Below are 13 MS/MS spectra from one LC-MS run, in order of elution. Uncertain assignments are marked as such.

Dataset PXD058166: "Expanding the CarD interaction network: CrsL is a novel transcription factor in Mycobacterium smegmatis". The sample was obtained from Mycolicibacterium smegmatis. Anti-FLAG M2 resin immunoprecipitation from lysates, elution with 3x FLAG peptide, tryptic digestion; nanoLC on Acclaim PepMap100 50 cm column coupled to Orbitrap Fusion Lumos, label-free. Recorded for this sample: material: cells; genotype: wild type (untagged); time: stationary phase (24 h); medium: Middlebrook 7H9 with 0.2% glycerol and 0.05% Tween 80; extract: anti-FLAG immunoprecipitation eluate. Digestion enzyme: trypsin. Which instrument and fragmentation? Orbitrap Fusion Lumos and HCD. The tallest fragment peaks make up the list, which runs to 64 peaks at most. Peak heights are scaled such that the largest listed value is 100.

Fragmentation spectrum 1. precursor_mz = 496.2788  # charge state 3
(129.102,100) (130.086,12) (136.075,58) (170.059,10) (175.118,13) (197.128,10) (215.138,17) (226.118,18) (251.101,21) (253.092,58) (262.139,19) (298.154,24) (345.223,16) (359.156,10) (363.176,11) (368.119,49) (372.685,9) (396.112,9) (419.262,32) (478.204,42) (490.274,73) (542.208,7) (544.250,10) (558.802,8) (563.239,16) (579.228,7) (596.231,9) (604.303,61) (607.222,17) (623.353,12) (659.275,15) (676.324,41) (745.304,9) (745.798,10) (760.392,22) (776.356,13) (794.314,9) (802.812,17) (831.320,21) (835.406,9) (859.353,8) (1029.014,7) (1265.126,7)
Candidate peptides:
1. ELKDKLGVGSDAVR (fairly high)
Monoisotopic mass: 1485.8151 Da
Error: -0.4 ppm
Intensity explained: 23%
Organism: Mycolicibacterium smegmatis
Fragment ions: 490.274 p-H2O 3+; 604.303 y6; 760.392 y8; 215.138 a2; 345.223 y3; 175.118 y1; 359.156 int. VGSD; 558.802 y11 2+

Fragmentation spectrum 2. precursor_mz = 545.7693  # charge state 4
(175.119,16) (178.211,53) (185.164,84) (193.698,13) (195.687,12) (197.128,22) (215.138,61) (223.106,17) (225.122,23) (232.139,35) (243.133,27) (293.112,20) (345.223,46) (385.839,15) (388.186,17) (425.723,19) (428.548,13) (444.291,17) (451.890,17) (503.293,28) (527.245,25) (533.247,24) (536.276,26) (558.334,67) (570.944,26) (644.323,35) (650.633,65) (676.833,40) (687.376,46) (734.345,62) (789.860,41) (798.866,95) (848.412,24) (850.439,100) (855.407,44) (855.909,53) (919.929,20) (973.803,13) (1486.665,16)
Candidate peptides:
1. LVEELEDAC[Carbamidomethyl]DKFEVAKER (fairly high)
Monoisotopic mass: 2179.0467 Da
Error: +0.6 ppm
Intensity explained: 32%
Organism: Mycolicibacterium smegmatis
Fragment ions: 798.866 y13 2+; 185.164 a2; 734.345 y12 2+; 855.909 y14 2+ isotope; 855.407 y14 2+; 676.833 y11 2+; 503.293 y4; 919.929 y15 2+; 175.119 y1

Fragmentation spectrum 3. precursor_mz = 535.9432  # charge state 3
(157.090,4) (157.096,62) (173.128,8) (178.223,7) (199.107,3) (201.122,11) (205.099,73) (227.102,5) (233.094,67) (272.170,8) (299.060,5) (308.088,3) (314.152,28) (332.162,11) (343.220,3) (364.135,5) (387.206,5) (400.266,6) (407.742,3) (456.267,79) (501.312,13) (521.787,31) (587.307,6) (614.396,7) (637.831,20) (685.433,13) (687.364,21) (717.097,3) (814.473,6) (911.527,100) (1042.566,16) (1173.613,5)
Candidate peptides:
1. TMVTMMPEALTKPR (high)
Monoisotopic mass: 1604.8088 Da
Error: -0.7 ppm
Intensity explained: 86%
Fragment ions: 911.527 y8; 456.267 y8 2+; 205.099 a2; 233.094 b2; 521.787 y9 2+; 314.152 b3-H2O; 687.364 y12 2+; 637.831 y11 2+; 1042.566 y9; 501.312 y4; 685.433 y6; 332.162 b3; 201.122 int. VT; 173.128 int. VT-CO; 272.170 y2; 614.396 y5; 400.266 y3; 587.307 y10 2+; 814.473 y7; 227.102 int. PE; 364.135 int. TMM; 1173.613 y10; 199.107 int. PE-CO; 343.220 y6 2+; 407.742 y7 2+

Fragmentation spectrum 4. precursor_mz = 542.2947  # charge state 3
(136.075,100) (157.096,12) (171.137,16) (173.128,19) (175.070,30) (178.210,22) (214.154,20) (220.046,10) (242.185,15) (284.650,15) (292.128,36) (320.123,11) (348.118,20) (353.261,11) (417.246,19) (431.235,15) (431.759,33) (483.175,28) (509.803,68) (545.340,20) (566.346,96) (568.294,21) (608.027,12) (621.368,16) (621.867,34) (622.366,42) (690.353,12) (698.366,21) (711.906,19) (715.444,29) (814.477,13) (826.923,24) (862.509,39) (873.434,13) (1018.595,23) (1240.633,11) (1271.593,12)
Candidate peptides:
1. DSYQIGVFGLKGGVGK (fairly high)
Monoisotopic mass: 1623.8621 Da
Error: +0.1 ppm
Intensity explained: 66%
Organism: Mycolicibacterium smegmatis
Fragment ions: 136.075 imm. Y; 566.346 y12 2+; 509.803 y11 2+; 622.366 y13-NH3 2+ isotope; 862.509 y9; 292.128 int. YQ; 621.867 y13-NH3 2+; 431.759 y9 2+; 175.070 a2; 715.444 y8; 1018.595 y11; 545.340 y6; 348.118 b3-H2O; 711.906 y14 2+; 417.246 y5; 242.185 int. LK; 157.096 int. GV

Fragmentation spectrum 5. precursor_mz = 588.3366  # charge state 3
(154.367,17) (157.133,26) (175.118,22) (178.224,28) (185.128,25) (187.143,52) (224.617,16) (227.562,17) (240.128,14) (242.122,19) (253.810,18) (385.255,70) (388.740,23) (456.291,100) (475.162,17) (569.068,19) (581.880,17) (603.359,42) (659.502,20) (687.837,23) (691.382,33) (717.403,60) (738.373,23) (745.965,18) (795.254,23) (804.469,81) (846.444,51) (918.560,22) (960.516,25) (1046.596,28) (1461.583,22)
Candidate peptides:
1. IAVVHNGIIENFAPLR (high)
Monoisotopic mass: 1761.9890 Da
Error: -0.6 ppm
Intensity explained: 55%
Organism: Mycolicibacterium smegmatis
Fragment ions: 456.291 y4; 804.469 b8; 385.255 y3; 717.403 y6; 846.444 y7; 603.359 y5; 691.382 b7; 1046.596 b10; 157.133 a2; 185.128 b2; 175.118 y1

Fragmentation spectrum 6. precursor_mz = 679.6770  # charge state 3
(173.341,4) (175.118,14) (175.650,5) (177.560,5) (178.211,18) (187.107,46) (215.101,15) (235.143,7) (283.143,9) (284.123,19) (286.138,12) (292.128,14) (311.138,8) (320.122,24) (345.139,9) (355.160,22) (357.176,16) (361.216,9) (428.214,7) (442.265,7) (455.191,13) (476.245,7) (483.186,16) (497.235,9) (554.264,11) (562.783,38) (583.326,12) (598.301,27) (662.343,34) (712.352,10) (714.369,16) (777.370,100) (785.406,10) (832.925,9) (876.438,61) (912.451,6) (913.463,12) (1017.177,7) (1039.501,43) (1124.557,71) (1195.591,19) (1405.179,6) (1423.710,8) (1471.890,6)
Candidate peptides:
1. DVSAAGLDIAPNQAMASLHR (high)
Monoisotopic mass: 2036.0109 Da
Error: -0.9 ppm
Intensity explained: 47%
Organism: Mycolicibacterium smegmatis
Fragment ions: 1124.557 b12; 187.107 a2; 562.783 y10 2+; 598.301 y11 2+; 355.160 b4-H2O; 1195.591 y11; 284.123 b3-H2O; 357.176 int. AGLD; 714.369 y6; 215.101 b2; 175.118 y1; 583.326 y5; 286.138 int. GLD; 913.463 b10; 554.264 y10-NH3 2+; 712.352 y13 2+; 785.406 y7; 832.925 y16 2+; 1423.710 y13

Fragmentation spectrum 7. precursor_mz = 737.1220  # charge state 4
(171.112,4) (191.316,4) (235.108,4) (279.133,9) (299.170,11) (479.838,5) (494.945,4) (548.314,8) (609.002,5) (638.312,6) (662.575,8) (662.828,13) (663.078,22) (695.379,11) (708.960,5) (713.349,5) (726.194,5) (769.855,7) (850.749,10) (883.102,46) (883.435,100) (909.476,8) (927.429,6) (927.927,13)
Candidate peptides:
1. LGQPPSGYGVLLATHDDDTVDVFTSGRK (low)
Fragment ions: 883.435 y25 3+ isotope; 883.102 y25 3+; 663.078 y25 4+ 2nd isotope; 662.828 y25 4+ isotope; 299.170 b3; 695.379 y6; 850.749 y24 3+; 909.476 y8; 662.575 y25 4+; 548.314 y5; 171.112 b2

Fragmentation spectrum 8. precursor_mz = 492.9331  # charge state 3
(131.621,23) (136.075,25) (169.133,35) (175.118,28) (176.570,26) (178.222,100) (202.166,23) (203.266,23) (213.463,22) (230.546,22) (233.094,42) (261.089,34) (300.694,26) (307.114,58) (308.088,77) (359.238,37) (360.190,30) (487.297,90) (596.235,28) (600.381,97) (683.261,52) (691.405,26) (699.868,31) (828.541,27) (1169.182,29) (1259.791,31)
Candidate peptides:
1. MEPVYGTVIQLAR (fairly high)
Monoisotopic mass: 1475.7806 Da
Error: -2.1 ppm
Intensity explained: 39%
Organism: Mycolicibacterium smegmatis
Fragment ions: 600.381 y5; 487.297 y4; 233.094 a2; 359.238 y3; 261.089 b2; 360.190 int. PVY; 175.118 y1; 300.694 y5 2+; 136.075 imm. Y

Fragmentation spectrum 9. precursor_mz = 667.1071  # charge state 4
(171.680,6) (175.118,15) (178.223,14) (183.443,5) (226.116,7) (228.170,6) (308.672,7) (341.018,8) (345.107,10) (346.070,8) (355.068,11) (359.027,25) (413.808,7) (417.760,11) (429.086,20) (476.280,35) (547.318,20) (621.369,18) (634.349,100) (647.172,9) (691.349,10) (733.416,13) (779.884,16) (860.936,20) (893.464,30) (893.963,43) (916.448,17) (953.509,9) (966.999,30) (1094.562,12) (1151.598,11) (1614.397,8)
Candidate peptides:
1. VKPGAPAPVQAFVDHGVDFVSATSLR (fairly high)
Monoisotopic mass: 2664.4024 Da
Error: -1.2 ppm
Intensity explained: 66%
Organism: Mycolicibacterium smegmatis
Fragment ions: 634.349 y6; 893.963 b18 2+ isotope; 476.280 y4; 966.999 b19 2+; 893.464 b18 2+; 547.318 y5; 860.936 y16 2+; 621.369 b7; 916.448 y17-NH3 2+; 175.118 y1; 733.416 y7; 1151.598 y11; 308.672 y6-H2O 2+; 226.116 int. PGA; 228.170 b2

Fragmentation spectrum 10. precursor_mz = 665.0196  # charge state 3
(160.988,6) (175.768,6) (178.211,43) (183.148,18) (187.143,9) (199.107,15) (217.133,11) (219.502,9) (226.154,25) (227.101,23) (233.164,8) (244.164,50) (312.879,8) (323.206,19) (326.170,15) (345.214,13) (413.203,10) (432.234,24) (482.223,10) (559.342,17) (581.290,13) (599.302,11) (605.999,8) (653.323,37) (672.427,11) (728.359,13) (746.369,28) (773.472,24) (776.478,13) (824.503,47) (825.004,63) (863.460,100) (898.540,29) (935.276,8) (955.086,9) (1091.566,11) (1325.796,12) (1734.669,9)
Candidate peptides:
1. AINNGFSVVEVPITFTER (low)
Fragment ions: 863.460 y7; 653.323 y5; 432.234 y7 2+; 326.170 int. EVP; 1091.566 y9; 599.302 b6-H2O

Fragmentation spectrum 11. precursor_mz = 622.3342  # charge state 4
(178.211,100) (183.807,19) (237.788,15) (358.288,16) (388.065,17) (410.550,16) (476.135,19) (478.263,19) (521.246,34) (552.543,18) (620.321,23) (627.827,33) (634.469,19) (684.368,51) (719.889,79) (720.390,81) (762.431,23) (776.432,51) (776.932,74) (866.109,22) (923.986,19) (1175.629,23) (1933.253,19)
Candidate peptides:
1. RTDRQQDAGLLLALVDTVTMNR (fairly high)
Monoisotopic mass: 2485.3071 Da
Error: +0.2 ppm
Intensity explained: 54%
Organism: Mycolicibacterium smegmatis
Fragment ions: 720.390 b13 2+ isotope; 719.889 b13 2+; 776.932 b14 2+ isotope; 776.432 b14 2+; 684.368 b12 2+; 521.246 y4; 627.827 b11 2+; 620.321 y5

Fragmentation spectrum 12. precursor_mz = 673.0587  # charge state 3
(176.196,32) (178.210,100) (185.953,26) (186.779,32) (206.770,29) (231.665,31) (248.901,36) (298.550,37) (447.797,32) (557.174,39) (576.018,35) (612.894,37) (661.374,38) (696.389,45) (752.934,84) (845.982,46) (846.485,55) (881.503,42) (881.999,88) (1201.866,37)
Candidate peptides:
1. VGVASVIAEGFLVLPFSRR (low)
Fragment ions: 752.934 y13 2+; 846.485 y15 2+ isotope; 845.982 y15 2+; 696.389 y12 2+; 881.503 y16 2+

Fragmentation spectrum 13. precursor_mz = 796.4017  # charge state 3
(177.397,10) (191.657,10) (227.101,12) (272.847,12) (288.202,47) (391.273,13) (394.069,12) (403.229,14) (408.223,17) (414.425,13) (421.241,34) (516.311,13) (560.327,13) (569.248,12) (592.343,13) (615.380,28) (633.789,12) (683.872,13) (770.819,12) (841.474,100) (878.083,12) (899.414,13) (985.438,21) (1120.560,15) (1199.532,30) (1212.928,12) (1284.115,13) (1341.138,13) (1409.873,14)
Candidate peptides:
1. LAPGPGVEWFDVDYPEVIDLR (fairly high)
Monoisotopic mass: 2386.1845 Da
Error: -0.5 ppm
Intensity explained: 50%
Organism: Mycolicibacterium smegmatis
Fragment ions: 841.474 y7; 288.202 y2; 421.241 y7 2+; 615.380 y5; 408.223 int. PGPGV; 403.229 y3; 516.311 y4; 592.343 b7; 227.101 int. PE